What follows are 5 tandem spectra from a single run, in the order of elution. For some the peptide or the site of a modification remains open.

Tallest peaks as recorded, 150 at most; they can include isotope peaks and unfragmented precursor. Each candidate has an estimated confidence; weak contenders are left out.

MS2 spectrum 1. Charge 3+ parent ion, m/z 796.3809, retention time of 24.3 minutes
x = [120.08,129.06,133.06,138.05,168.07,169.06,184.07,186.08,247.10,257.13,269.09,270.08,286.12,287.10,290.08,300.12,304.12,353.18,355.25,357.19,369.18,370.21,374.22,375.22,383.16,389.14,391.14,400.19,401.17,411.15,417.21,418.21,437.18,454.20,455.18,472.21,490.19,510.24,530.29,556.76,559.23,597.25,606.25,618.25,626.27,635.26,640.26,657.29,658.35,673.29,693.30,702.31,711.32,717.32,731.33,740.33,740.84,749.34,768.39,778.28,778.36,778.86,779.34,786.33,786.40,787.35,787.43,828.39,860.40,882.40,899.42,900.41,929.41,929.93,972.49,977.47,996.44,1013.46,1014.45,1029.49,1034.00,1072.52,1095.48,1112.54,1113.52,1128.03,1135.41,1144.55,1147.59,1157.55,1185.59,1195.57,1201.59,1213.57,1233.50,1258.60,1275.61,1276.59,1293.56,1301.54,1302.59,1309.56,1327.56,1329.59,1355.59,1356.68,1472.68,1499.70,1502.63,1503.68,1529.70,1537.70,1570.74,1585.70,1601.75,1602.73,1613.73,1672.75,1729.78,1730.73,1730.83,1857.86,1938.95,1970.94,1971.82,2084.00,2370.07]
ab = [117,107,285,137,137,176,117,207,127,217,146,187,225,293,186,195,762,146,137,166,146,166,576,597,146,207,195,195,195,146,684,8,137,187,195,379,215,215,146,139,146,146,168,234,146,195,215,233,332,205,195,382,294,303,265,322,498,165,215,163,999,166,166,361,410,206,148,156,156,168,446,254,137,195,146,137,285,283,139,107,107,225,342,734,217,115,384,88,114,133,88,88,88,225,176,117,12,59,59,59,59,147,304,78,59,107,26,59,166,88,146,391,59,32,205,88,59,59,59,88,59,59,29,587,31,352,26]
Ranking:
  GQNTAGQEINVTC[+57.0215]EVQQLLGNN	99%
Monoisotopic mass: 2386.1183 Da | Matched intensity: 40%
Fragment annotation: 133.06 y1, 169.06 b2-17, 247.10 y2, 287.10 y3-17, 300.12 b3, 304.12 y3, 370.21 int QQL, 383.16 b4-18, 400.19 y4-17, 401.17 b4, 417.21 y4, 418.21 y4 isotope, 454.20 b5-18, 455.18 b5-17, 472.21 b5, 490.19 int VTC[+57.0215]E, 530.29 y5, 640.26 b7-17, 657.29 b7, 658.35 y6, 786.33 b8, 786.40 y7, 882.40 b9-17, 899.42 b9, 996.44 b10-17, 1013.46 b10, 1095.48 b11-17, 1112.54 b11, 1157.55 y10-17, 1195.57 b12-18, 1213.57 b12, 1258.60 y11-17, 1275.61 y11, 1355.59 b13-18, 1356.68 y12-18, 1502.63 b14, 1601.75 b15, 1729.78 b16, 1730.83 y15, 1857.86 b17, 1970.94 b18, 2084.00 b19

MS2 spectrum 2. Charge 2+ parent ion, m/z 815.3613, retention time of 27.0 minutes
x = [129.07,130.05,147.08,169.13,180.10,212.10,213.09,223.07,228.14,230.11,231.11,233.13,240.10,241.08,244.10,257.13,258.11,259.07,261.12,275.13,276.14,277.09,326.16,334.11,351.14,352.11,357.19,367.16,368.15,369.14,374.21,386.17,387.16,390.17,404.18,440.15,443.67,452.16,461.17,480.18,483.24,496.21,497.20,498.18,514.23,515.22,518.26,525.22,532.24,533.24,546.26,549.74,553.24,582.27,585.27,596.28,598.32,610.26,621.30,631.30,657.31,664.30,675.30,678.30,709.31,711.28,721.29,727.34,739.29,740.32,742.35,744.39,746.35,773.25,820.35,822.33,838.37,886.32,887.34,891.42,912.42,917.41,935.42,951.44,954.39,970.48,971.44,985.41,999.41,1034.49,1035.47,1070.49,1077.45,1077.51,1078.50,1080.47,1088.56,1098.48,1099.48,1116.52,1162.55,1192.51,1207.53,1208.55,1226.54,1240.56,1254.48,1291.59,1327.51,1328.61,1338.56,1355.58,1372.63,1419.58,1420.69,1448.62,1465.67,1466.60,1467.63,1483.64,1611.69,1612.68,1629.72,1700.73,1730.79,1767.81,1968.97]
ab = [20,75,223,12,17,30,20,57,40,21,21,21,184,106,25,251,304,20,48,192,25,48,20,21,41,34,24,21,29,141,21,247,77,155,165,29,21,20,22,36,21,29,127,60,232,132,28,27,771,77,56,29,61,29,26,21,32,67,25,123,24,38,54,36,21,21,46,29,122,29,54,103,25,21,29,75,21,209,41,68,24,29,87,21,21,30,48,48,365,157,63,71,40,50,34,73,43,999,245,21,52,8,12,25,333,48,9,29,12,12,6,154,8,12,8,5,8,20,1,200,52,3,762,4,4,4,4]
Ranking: unassigned

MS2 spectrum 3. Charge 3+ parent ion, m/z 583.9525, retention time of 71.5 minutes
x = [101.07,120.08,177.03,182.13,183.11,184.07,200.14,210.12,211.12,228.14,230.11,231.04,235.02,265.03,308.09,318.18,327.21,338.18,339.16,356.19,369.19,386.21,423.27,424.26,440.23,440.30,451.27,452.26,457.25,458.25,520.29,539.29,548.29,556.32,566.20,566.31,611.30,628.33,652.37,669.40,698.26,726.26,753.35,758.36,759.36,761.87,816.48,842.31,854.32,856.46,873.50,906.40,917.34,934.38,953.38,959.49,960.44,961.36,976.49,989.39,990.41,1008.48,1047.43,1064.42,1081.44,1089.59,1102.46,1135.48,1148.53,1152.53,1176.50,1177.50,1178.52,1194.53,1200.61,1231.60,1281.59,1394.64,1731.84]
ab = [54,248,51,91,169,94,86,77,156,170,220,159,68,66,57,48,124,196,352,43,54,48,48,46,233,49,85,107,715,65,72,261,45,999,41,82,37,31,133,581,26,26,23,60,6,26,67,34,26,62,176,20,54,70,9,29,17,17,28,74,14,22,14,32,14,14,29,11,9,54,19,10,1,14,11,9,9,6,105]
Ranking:
  QVQIC[+305.0682]GFLVARPN	90%
Monoisotopic mass: 1748.8338 Da | Matched intensity: 74%
Fragment annotation: 101.07 a1, 120.08 immonium F, 200.14 a2, 210.12 b2-18, 228.14 int AR, 230.11 y2, 318.18 int GFL, 327.21 int VAR, 338.18 b3-18, 339.16 b3-17, 356.19 b3, 369.19 y3-17, 386.21 y3, 440.23 y4-17, 440.30 int LVAR, 451.27 b4-18, 452.26 b4-17, 457.25 y4, 458.25 y4 isotope, 539.29 y5-17, 556.32 y5, 652.37 y6-17, 669.40 y6, 726.26 int IC[+305.0682]GF, 753.35 y11-17(2+), 761.87 y11(2+), 816.48 y7, 856.46 y8-17, 873.50 y8, 917.34 b6-17, 934.38 b6, 1064.42 b7-17, 1081.44 b7, 1176.50 b8-18, 1177.50 b8-18 isotope, 1194.53 b8, 1281.59 y9, 1394.64 y10

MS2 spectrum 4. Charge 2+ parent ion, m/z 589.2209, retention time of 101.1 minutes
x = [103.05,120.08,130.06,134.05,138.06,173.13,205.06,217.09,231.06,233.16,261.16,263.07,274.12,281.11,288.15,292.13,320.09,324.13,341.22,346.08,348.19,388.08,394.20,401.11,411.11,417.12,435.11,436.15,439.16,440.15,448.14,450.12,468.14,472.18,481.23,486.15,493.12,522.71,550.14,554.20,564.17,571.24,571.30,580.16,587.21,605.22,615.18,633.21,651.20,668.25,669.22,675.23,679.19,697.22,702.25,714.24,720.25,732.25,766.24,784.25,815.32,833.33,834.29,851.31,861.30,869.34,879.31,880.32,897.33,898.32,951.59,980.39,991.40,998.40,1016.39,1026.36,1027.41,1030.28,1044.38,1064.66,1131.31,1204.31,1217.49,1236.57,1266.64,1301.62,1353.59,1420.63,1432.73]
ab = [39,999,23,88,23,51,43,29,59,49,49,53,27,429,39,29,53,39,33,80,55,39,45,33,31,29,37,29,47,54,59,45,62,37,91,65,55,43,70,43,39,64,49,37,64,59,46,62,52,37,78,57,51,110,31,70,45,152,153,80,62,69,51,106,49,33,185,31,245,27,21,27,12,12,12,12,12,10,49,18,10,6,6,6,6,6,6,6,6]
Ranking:
  DDDM[+15.9949]GFSLFD	99%
Monoisotopic mass: 1176.4281 Da | Matched intensity: 62%
Fragment annotation: 120.08 immonium F, 134.05 y1, 205.06 int M[+15.9949]G, 231.06 b2, 233.16 int LF-28, 261.16 int LF, 263.07 int DM[+15.9949], 281.11 y2, 292.13 int GFS, 346.08 b3, 348.19 int FSL, 394.20 y3, 435.11 int DDM[+15.9949]G, 439.16 int M[+15.9949]GFS, 481.23 y4, 493.12 b4, 550.14 b5, 633.21 b6-64, 669.22 a6, 679.19 b6-18, 697.22 b6, 720.25 b7-64, 766.24 b7-18, 784.25 b7, 833.33 b8-64, 869.34 a8, 879.31 b8-18, 880.32 b8-18 isotope, 897.33 b8, 1044.38 b9

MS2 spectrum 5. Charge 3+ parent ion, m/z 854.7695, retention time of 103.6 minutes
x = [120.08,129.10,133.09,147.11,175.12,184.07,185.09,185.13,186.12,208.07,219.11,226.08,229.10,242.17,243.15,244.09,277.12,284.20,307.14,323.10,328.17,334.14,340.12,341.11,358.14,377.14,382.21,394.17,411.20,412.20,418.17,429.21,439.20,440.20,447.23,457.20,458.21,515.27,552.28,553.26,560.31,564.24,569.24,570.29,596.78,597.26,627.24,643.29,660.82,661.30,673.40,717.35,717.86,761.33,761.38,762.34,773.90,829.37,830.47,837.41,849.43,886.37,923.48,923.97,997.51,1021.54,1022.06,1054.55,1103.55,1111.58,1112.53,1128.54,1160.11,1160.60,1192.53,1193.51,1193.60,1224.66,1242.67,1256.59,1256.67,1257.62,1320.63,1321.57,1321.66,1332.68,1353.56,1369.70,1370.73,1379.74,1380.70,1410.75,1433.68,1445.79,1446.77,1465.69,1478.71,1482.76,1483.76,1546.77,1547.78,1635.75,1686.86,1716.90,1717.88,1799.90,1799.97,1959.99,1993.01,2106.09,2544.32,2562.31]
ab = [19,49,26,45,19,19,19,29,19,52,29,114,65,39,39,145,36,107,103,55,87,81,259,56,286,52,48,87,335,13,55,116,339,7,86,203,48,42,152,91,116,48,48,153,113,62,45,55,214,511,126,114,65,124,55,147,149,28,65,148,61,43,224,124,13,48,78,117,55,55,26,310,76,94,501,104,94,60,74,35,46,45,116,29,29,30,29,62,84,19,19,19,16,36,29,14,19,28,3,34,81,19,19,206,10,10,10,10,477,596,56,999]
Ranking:
  ENNVLFEGILLKPSM[+15.9949]VTPGAEC[+57.0215]K	99%
Monoisotopic mass: 2561.2869 Da | Matched intensity: 57%
Fragment annotation: 129.10 y1-18, 147.11 y1, 185.09 int PS, 226.08 b2-18, 244.09 b2, 307.14 y2, 334.14 int FEG, 340.12 b3-18, 341.11 b3-17, 358.14 b3, 418.17 y3-18, 429.21 a4, 439.20 b4-18, 440.20 b4-18 isotope, 457.20 b4, 552.28 b5-18, 553.26 b5-17, 564.24 y5, 570.29 b5, 596.78 y11(2+), 643.29 y6-18, 660.82 y12(2+), 661.30 y6, 717.35 b6, 762.34 y7, 773.90 y14(2+), 829.37 b7-17, 923.48 y17(2+), 1111.58 b10-18, 1128.54 y11-64, 1160.11 y21(2+), 1160.60 y21(2+) isotope, 1192.53 y11, 1224.66 b11-18, 1242.67 b11, 1320.63 y12, 1716.90 y16, 1993.01 y18, 2106.09 y19

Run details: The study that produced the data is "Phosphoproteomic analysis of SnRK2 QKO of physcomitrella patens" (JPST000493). Conditions of this sample: organism: Physcomitrella patens. Protease: trypsin. Instrument used: TripleTOF 5600.